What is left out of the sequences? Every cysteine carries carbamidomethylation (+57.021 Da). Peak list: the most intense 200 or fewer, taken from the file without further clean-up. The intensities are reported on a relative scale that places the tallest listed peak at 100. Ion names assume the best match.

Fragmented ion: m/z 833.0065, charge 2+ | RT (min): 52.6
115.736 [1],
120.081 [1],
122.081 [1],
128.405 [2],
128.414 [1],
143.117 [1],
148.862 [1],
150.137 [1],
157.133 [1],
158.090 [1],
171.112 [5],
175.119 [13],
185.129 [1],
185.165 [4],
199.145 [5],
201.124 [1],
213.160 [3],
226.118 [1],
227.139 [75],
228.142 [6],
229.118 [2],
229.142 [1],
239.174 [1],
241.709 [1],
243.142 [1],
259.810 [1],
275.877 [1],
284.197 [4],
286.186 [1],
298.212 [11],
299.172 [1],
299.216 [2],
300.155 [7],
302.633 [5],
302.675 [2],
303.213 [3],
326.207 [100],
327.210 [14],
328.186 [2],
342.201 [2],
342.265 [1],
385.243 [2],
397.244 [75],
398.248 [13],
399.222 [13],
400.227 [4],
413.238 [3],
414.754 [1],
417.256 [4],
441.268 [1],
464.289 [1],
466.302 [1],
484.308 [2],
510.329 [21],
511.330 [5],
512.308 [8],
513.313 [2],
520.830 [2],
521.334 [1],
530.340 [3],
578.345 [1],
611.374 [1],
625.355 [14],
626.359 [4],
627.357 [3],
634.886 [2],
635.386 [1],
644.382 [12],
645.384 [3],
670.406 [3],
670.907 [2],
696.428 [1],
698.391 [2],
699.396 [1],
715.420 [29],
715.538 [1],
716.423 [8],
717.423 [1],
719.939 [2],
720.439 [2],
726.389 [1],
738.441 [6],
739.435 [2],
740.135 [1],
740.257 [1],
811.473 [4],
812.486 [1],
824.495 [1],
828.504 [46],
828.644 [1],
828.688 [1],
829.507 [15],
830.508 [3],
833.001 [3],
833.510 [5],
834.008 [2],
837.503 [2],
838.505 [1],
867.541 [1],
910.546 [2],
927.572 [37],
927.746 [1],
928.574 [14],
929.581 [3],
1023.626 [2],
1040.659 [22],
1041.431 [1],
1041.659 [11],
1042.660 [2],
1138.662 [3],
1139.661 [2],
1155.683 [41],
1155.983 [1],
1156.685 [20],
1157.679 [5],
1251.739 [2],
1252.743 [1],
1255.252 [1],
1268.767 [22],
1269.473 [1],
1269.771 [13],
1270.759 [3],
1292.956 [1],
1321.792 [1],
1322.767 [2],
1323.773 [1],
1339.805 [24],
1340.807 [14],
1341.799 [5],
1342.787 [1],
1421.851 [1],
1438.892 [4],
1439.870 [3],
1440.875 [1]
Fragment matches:
| m/z | ion |
|---|---|
| 175.119 | y1 +R |
| 303.213 | y2 +K |
| 417.256 | y3 +N |
| 530.340 | y4 +L |
| 644.382 | y5 +N |
| 715.420 | y6 +A |
| 828.504 | y7 +I |
| 414.754 | y7++ |
| 927.572 | y8 +V |
| 464.289 | y8++ |
| 1040.659 | y9 +L |
| 520.830 | y9++ |
| 1155.683 | y10 +D |
| 578.345 | y10++ |
| 1268.767 | y11 +L |
| 634.886 | y11++ |
| 1339.805 | y12 +A |
| 670.406 | y12++ |
| 719.939 | y13++ +V |
| 227.139 | b2 +[Acetyl]-AI |
| 326.207 | b3 +V |
| 397.244 | b4 +A |
| 510.329 | b5 +L |
| 625.355 | b6 +D |
| 738.441 | b7 +L |
| 837.503 | b8 +V |
| 158.090 | y1-NH3 |
| 286.186 | y2-NH3 |
| 698.391 | y6-NH3 |
| 811.473 | y7-NH3 |
| 910.546 | y8-NH3 |
| 1023.626 | y9-NH3 |
| 1138.662 | y10-NH3 |
| 1251.739 | y11-NH3 |
| 1321.792 | y12-H2O |
| 1322.767 | y12-NH3 |
| 1421.851 | y13-NH3 |
| 199.145 | a2 |
| 298.212 | a3 |
| 824.495 | precursor-NH3++ |
| 833.001 | precursor++ |
| 143.117 | internal VA-CO |
| 157.133 | internal AL-CO |
| 171.112 | internal VA |
| 185.129 | internal AL |
| 185.165 | internal IV-CO |
| 201.124 | internal LD-CO |
| 213.160 | internal IV |
| 229.118 | internal LD |
| 284.197 | internal IVA |
| 299.172 | internal IAN |
| 300.155 | internal ALD |
| 328.186 | internal DLV |
| 342.201 | internal LDL |
| 399.222 | internal VALD |
| 413.238 | internal ALDL |
| 441.268 | internal LDLV |
| 228.142 | b2 isotope |
| 299.216 | a3 isotope |
| 327.210 | b3 isotope |
| 398.248 | b4 isotope |
| 400.227 | internal VALD isotope |
| 511.330 | b5 isotope |
| 521.334 | y9++ isotope |
| 626.359 | b6 isotope |
| 627.357 | b6 2nd isotope |
| 635.386 | y11++ isotope |
| 645.384 | y5 isotope |
| 670.907 | y12++ isotope |
| 699.396 | y6-NH3 isotope |
| 716.423 | y6 isotope |
| 717.423 | y6 2nd isotope |
| 720.439 | y13++ isotope |
| 829.507 | y7 isotope |
| 830.508 | y7 2nd isotope |
| 833.510 | precursor++ isotope |
| 834.008 | precursor++ 2nd isotope |
| 838.505 | b8 isotope |
| 928.574 | y8 isotope |
| 929.581 | y8 2nd isotope |
| 1041.659 | y9 isotope |
| 1042.660 | y9 2nd isotope |
| 1139.661 | y10-NH3 isotope |
| 1156.685 | y10 isotope |
| 1157.679 | y10 2nd isotope |
| 1252.743 | y11-NH3 isotope |
| 1269.771 | y11 isotope |
| 1323.773 | y12-NH3 isotope |
| 1340.807 | y12 isotope |
Peptide: [Acetyl]-AIVALDLVIANLNKR
Estimated confidence: 0.99
PTMs: acetylation on the N-terminus
Formula: C75H133N21O21
Precursor mass error: -0.0 ppm
Matched intensity: 93%
Cleavages seen: 13 of 14
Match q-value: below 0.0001

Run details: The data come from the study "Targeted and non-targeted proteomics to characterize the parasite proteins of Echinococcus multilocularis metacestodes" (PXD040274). The origin of the sample is Echinococcus multilocularis. Experimental condition: material: metacestode vesicle tissue; method: nanoLC C18, Q Exactive, data-dependent label-free. Proteins were proteolysed with trypsin. Frag. method: HCD.